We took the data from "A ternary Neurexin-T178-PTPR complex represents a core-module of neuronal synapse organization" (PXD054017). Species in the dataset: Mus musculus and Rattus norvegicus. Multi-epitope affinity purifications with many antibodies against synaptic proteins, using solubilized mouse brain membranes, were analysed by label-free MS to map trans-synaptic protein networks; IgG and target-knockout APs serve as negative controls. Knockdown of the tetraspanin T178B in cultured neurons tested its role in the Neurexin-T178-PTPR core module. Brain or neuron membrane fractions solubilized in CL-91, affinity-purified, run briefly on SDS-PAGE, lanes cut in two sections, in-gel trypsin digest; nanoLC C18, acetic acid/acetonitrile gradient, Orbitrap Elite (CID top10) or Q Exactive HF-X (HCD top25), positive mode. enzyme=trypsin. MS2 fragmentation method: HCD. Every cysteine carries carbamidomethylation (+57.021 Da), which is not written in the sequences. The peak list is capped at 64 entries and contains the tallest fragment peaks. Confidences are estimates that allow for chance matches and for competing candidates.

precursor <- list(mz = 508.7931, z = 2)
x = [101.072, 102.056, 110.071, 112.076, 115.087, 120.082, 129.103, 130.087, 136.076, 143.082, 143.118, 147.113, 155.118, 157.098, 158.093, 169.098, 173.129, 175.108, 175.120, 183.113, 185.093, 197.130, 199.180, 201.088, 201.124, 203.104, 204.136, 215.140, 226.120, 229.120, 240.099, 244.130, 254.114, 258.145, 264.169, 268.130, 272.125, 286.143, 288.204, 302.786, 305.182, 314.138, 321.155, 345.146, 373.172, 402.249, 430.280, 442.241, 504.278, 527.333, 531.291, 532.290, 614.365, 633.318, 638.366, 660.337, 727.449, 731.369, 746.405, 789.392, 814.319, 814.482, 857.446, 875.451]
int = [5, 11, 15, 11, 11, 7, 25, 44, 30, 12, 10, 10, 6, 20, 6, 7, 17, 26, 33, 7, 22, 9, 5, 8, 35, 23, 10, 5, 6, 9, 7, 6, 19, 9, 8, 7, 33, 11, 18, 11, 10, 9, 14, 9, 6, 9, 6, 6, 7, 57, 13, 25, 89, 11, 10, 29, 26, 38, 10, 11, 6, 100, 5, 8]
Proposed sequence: TTSISPALAR
Est. probability: 0.99
Not ruled out: nothing close
Molecular formula: C43H77N13O15; Share of listed intensity explained: 39%; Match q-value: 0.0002; Precursor neutral mass: 1015.572 Da; Order taken from the database: A7-A9
Fragment annotation:
ion	m/z
y8	814.482
y6	614.365
y5	527.333
y1	175.120
b3-H2O	272.125
y7	727.449
a2	175.108
b2	203.104
b2-H2O	185.093
y5^2+	264.169
y1-NH3	158.093
y4	430.280